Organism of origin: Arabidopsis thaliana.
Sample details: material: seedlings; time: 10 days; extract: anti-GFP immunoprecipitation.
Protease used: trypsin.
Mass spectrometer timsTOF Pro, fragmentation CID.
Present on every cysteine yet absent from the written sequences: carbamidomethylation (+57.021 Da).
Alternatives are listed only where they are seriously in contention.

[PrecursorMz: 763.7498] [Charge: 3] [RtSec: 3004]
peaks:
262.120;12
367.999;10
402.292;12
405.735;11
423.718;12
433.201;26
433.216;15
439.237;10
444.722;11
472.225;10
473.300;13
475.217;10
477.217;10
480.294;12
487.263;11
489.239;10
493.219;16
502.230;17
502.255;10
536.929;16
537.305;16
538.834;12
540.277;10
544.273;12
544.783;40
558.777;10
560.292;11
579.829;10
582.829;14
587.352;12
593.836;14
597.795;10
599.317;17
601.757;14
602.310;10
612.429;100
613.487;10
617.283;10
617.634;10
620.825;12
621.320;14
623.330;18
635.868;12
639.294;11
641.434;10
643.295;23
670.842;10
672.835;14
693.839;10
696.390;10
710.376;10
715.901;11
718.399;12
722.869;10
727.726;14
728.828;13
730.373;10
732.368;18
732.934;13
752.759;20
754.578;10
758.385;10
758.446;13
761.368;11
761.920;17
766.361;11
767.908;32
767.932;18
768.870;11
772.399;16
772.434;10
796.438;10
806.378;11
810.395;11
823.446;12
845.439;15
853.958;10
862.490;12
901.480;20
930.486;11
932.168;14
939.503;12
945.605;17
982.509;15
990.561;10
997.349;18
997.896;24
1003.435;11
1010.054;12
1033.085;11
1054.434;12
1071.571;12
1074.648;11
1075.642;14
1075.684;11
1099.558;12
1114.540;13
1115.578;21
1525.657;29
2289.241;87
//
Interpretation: IGSQMKENDLVESFVPLVKR [90%]
Elemental formula: C101H169N27O31S
Calculated monoisotopic mass: 2288.2199 Da
Mass error: +3.4 ppm
Explained intensity: 25%
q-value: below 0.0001
Measured neutral mass: 2288.228 Da
Order not shown by the fragments: I1-E7, S13-V15, P16-L17, V18-R20
Identified fragments:
m/z 612.429: y5
m/z 2289.241: precursor
m/z 502.230: b9²⁺
m/z 945.605: y8
m/z 599.317: b11-H2O²⁺
m/z 493.219: b9-H2O²⁺
m/z 672.835: b12²⁺
m/z 1075.642: y9+i
m/z 473.300: y8²⁺
m/z 758.446: y13²⁺
m/z 587.352: y10²⁺
m/z 402.292: y3
m/z 1003.435: b9
m/z 1074.648: y9
m/z 444.722: b8²⁺
m/z 558.777: b10²⁺